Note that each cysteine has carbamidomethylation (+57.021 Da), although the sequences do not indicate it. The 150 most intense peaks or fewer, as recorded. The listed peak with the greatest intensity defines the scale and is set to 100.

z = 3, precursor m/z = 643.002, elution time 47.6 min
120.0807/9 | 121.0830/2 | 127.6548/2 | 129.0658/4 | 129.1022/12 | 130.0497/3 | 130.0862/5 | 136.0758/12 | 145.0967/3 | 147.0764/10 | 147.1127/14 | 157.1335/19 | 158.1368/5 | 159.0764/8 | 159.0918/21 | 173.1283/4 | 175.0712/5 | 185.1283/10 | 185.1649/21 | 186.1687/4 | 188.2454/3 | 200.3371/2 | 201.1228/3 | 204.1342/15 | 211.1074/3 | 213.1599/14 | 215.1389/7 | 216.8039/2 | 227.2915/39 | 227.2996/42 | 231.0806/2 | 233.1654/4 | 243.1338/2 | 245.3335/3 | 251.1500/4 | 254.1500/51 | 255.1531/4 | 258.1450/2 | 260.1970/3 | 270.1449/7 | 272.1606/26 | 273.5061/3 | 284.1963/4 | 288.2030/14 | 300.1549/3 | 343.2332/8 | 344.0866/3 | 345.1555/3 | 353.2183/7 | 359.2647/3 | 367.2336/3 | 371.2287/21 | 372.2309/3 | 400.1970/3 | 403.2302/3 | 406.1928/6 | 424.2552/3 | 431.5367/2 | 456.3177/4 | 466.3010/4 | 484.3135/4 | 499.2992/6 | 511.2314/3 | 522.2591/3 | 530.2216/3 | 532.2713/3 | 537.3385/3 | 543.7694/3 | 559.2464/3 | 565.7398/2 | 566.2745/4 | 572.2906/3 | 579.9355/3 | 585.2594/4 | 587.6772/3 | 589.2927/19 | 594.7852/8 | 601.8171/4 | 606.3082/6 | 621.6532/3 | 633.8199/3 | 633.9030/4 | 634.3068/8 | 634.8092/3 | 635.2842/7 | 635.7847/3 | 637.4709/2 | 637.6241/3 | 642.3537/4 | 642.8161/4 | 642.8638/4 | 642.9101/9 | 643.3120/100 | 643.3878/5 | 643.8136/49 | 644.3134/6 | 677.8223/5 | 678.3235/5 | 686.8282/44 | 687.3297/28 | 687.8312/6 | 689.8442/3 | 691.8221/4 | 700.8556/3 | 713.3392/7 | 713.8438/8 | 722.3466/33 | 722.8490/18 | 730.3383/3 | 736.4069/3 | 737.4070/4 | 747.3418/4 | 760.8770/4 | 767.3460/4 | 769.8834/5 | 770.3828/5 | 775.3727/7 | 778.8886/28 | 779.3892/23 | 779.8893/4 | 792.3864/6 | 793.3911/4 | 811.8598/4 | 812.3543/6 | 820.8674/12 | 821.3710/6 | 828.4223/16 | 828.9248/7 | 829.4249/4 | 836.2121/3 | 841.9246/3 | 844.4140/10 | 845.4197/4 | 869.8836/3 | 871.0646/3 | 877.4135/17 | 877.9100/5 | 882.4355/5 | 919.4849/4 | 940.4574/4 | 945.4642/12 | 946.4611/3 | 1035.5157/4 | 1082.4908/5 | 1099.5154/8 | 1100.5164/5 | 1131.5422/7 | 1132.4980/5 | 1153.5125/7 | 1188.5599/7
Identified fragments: 147.1127 y1 +K, 204.1342 y2 +G, 406.1928 y4 +SD, 606.3082 y6 +SI, 844.4140 y8 +TH, 945.4642 y9 +T, 1131.5422 y10 +W, 566.2745 y10^2+, 1188.5599 y11 +G, 594.7852 y11^2+, 686.8282 y13^2+ +SP, 722.3466 y14^2+ +A, 778.8886 y15^2+ +L, 828.4223 y16^2+ +V, 159.0764 b2 +GT, 272.1606 b3 +I, 371.2287 b4 +V, 484.3135 b5 +L, 129.1022 y1-H2O, 130.0862 y1-NH3, 634.3068 y12-H2O^2+, 677.8223 y13-H2O^2+, 713.3392 y14-H2O^2+, 769.8834 y15-H2O^2+, 254.1500 b3-H2O, 353.2183 b4-H2O, 466.3010 b5-H2O, 537.3385 b6-H2O, 343.2332 a4, 456.3177 a5, 157.1335 internal LA-CO, 173.1283 internal SI-CO, 185.1283 internal LA, 185.1649 internal IV-CO, 201.1228 internal SI, 213.1599 internal IV, 215.1389 internal TI, 284.1963 internal VLA, 345.1555 internal GWT, 159.0918 Imm-W, 158.1368 internal LA-CO iso1, 186.1687 internal IV-CO iso1, 255.1531 b3-H2O iso1, 372.2309 b4 iso1, 634.8092 y12-H2O^2+ iso1, 678.3235 y13-H2O^2+ iso1, 687.3297 y13^2+ iso1, 687.8312 y13^2+ iso2, 713.8438 y14-H2O^2+ iso1, 722.8490 y14^2+ iso1, 770.3828 y15-H2O^2+ iso1, 779.3892 y15^2+ iso1, 779.8893 y15^2+ iso2, 828.9248 y16^2+ iso1, 829.4249 y16^2+ iso2, 845.4197 y8 iso1, 946.4611 y9 iso1
Candidates, best first: {"GTIVLASPGWTTHSISDGK": 0.99}
Modifications: none
Cleavages seen: 13 of 18
Organism: Homo sapiens
Precursor neutral mass: 1925.984 Da
Probable second peptide in the scan: SSLEELHGDANWGEDLR/3 at m/z 643.30, with 175.0712 b2, 288.2030 y2, 403.2302 y3, 532.2713 y4, 589.2927 y5, 775.3727 y6, 1132.4980 y10, 1153.5125 b11

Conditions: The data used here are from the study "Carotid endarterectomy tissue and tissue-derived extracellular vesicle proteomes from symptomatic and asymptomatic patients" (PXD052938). Biological source: Homo sapiens. Protein cleavage by trypsin. Fragmentation was carried out by HCD, with Orbitrap Exploris 480 as the instrument.